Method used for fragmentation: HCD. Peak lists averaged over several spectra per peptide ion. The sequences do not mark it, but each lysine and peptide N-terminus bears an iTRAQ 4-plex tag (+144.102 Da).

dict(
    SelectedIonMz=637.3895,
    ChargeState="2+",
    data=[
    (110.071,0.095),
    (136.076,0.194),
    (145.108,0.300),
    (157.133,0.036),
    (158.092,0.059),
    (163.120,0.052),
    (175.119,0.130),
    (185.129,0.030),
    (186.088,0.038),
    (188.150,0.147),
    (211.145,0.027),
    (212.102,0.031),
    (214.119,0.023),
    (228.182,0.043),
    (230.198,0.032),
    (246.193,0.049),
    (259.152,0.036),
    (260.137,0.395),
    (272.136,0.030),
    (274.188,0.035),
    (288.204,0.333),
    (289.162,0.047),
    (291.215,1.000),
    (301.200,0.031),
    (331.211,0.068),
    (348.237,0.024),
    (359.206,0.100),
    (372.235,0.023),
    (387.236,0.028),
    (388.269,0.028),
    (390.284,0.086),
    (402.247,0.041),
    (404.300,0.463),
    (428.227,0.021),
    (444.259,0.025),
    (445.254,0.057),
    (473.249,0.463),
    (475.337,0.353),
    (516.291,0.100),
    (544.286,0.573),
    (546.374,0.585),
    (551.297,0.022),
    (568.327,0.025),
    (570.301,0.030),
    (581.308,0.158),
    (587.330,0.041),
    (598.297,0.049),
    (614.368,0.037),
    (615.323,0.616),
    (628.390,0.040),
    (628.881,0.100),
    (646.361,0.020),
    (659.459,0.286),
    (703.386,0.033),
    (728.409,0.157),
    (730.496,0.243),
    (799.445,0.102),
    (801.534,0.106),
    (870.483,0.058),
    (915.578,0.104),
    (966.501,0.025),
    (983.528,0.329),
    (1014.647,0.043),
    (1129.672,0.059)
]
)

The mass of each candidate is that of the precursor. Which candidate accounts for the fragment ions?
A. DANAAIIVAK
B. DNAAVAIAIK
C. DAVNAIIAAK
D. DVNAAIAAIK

Choice D, DVNAAIAAIK. Matched b and y ion counts: 4 for A, 10 for B, 10 for C and 17 for D.

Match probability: 99%
Marked peaks: 291.215: y1, 615.323: b5, 546.374: y4, 544.286: b4, 473.249: b3, 404.300: y2, 260.137: b1, 475.337: y3, 145.108: intact tag, 659.459: y5, 730.496: y6, 728.409: b6, 801.534: y7, 915.578: y8, 799.445: b7, 628.881: parent-NH3^2, 359.206: b2, 516.291: a4, 331.211: a2, 158.092: internal-NA-CO, 870.483: b8, 445.254: a3, 598.297: b5-NH3, 1014.647: y9, 587.330: a5, 628.390: parent-H2O^2, 186.088: internal-NA, 157.133: internal-AI-CO, 274.188: y1-NH3, 185.129: internal-AI, 214.119: internal-VN